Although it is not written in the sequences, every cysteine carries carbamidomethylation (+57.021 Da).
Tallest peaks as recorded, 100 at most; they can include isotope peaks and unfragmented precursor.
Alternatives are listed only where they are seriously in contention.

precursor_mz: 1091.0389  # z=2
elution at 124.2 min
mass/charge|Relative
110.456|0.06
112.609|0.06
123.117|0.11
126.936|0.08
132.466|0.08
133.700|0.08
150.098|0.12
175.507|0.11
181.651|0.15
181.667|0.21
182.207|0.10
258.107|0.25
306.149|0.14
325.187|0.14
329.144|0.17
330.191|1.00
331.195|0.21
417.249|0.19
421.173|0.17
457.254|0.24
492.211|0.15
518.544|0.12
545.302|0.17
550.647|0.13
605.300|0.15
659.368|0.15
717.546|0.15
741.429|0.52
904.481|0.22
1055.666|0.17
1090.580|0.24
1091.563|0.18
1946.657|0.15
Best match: ADAAYLVDETVEYPVQVNGK - 90%
PTMs: none
Elemental formula: C97H149N23O34
Theoretical neutral mass: 2180.0637 Da
Backbone bonds with an ion: 8 of 19
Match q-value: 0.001
Order not fixed by the main ion series: A1-A3, V7-E12, P14-V15, V17-K20
Annotated peaks: b3+ (258.107), int(PVQ) (325.187), b4+ (329.144), y4+ (417.249), int(DAAY) (421.173), b5+ (492.211), y5+ (545.302), b6+ (605.300), y7+ (741.429), y8+ (904.481)

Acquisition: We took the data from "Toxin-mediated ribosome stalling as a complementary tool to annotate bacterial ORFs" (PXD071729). The material is from Mycobacterium tuberculosis H37Rv. Enzymatic digestion was performed using trypsin. Spectra were acquired on Orbitrap Eclipse.